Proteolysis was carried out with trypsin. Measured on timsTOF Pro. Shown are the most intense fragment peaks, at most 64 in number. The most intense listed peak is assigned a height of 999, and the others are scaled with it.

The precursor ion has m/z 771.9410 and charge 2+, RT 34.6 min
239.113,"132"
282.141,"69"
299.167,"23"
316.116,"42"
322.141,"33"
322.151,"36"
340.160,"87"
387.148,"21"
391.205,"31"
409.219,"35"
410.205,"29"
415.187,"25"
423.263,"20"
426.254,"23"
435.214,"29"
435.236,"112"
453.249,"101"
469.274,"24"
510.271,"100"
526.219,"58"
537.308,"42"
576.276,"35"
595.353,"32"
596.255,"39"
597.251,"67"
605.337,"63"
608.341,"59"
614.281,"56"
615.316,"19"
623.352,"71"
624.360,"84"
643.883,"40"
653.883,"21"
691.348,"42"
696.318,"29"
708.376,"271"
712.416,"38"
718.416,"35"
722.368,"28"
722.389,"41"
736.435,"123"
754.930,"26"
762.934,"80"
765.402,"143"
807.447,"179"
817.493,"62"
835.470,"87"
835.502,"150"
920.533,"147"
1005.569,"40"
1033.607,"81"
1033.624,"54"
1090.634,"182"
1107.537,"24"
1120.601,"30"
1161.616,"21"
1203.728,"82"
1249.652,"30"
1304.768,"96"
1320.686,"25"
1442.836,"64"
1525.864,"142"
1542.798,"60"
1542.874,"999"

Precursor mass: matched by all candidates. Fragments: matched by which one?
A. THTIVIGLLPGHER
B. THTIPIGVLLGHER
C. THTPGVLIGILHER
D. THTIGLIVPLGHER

It's D: THTIGLIVPLGHER.

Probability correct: 99%
Fragment ions: 239.113 -> b2 | 322.151 -> b3-H2O | 340.160 -> b3 | 409.219 -> int(HTIG) | 435.236 -> b4-H2O | 453.249 -> b4 | 510.271 -> b5 | 537.308 -> y10-NH3++ | 595.353 -> a6 | 605.337 -> b6-H2O | 623.352 -> b6 | 643.883 -> y12-H2O++ | 691.348 -> y6-NH3 | 708.376 -> y6 | 712.416 -> y13-H2O++ | 718.416 -> b7-H2O | 736.435 -> b7 | 762.934 -> precursor-H2O++ | 807.447 -> y7 | 817.493 -> b8-H2O | 835.502 -> b8 | 920.533 -> y8 | 1033.607 -> y9 | 1090.634 -> y10 | 1203.728 -> y11 | 1304.768 -> y12 | 1542.874 -> precursor